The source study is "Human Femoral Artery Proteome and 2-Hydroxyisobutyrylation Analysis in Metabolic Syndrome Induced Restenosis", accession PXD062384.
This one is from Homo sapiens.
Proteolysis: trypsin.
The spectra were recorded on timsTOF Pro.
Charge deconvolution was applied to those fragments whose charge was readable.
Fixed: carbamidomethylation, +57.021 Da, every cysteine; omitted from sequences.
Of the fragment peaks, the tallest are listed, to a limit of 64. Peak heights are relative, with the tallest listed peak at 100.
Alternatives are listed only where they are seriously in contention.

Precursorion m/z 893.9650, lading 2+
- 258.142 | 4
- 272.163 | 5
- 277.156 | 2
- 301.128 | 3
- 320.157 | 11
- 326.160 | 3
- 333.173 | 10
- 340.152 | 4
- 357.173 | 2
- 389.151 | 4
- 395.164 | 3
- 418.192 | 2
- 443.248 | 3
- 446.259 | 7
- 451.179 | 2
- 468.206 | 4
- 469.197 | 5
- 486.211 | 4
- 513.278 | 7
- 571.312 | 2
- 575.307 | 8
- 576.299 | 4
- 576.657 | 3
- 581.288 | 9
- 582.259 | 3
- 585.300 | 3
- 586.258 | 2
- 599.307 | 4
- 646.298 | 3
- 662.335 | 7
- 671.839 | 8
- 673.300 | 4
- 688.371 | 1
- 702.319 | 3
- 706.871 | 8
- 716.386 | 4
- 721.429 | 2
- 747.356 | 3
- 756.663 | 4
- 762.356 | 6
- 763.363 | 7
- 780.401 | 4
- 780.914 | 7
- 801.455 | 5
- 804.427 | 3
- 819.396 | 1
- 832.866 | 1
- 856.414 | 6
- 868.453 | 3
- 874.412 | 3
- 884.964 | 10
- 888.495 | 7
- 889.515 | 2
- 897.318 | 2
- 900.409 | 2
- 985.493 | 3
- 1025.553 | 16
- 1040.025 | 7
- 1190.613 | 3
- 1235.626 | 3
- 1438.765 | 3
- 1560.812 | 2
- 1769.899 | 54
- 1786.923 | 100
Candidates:
- QVEELYHSLLELGEK, secure, 99%
PTMs: none
Explained intensity: 31%
From protein: Spectrin alpha chain, non-erythrocytic 1 (SPTAN1, Q13813)
Neutral mass: 1785.915 Da
Peak assignments:
333.173,y3
446.259,y4
575.307,y5
688.371,y6
801.455,y7
888.495,y8
1025.553,y9
513.278,y9++
780.401,y13++
357.173,b3
486.211,b4
599.307,b5
762.356,b6
258.142,y2-H2O
706.871,y12-H2O++
340.152,b3-NH3
468.206,b4-H2O
469.197,b4-NH3
581.288,b5-H2O
662.335,b11-H2O++
884.964,p-H2O++
443.248,int. SLLE